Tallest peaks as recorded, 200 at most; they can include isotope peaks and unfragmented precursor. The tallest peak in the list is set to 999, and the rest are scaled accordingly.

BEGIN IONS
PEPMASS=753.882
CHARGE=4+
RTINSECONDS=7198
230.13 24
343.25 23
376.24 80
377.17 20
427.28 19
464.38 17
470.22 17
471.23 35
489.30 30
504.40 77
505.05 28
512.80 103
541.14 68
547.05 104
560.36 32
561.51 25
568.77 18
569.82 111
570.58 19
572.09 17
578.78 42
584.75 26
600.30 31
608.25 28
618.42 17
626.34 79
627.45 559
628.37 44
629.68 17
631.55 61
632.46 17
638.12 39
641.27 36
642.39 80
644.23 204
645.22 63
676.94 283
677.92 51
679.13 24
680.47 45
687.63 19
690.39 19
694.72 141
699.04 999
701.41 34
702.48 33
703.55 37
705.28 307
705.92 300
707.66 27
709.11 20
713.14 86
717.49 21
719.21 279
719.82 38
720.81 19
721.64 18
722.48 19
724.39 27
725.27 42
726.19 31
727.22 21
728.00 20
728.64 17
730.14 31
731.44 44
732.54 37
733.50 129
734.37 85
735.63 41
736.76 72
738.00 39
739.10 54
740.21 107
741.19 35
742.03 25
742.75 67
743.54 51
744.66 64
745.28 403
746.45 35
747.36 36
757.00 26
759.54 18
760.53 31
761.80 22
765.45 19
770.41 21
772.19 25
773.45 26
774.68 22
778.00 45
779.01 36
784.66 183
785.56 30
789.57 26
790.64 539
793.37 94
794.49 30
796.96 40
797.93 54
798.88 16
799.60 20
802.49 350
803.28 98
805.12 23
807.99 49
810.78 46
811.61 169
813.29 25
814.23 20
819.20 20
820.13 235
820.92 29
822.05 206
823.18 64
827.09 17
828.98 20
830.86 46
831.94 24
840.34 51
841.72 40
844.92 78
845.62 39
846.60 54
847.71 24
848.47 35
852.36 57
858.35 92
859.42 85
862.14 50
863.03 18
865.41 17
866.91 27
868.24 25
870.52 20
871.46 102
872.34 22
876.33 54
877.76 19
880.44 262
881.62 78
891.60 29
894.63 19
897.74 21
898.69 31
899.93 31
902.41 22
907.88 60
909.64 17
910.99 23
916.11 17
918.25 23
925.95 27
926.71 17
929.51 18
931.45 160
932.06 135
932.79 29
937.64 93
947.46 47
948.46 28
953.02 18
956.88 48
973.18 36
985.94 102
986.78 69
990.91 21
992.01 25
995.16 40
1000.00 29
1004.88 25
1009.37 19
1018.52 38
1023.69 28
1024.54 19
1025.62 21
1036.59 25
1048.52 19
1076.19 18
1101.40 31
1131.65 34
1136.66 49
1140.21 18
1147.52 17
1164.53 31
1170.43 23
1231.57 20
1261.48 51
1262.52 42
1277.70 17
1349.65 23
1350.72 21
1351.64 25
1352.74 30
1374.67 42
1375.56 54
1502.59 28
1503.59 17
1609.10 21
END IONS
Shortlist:
  TTPTGWTLDQC(cam)IQTGVDNPGHPFIK(tmt) 0.99
Mods: carbamidomethylation on C11 and a TMT 6/10/11-plex tag on K25; Molecular formula: C131[13C]4H207N34[15N]O41S; Calculated mass: 3011.5014 Da; Precursor neutral mass: 3011.499 Da
Assignments: 376.24: y_1, 377.17: y_1 13C, 489.30: y_2, 512.80: y_7^2, 547.05: y_13^3, 569.82: y_8^2, 627.45: y_9^2, 644.23: b_6, 645.22: b_6 13C, 676.94: y_10^2, 705.28: y_11^2, 713.14: y_17-H2O^3, 719.21: y_17^3, 733.50: y_4, 745.28: b_7, 746.45: b_7 13C, 790.64: y_19^3, 793.37: b_14-H2O^2, 802.49: b_14^2, 820.13: y_13^2, 822.05: b_15-H2O^2, 858.35: b_8, 870.52: y_5, 871.46: b_16-H2O^2 or y_21^3, 880.44: b_16^2, 937.64: y_23^3 or b_17^2, 985.94: b_18-H2O^2, 1101.40: b_10, 1261.48: b_11, 1352.74: y_10, 1374.67: b_12, 1502.59: b_13, 1503.59: b_13 13C

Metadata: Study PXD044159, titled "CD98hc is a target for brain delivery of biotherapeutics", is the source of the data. Sample source (organism): Homo sapiens. Protease used: trypsin. The spectra come from Orbitrap Fusion, and fragmentation was by CID. Fragment m/z values are accurate only to about 0.5.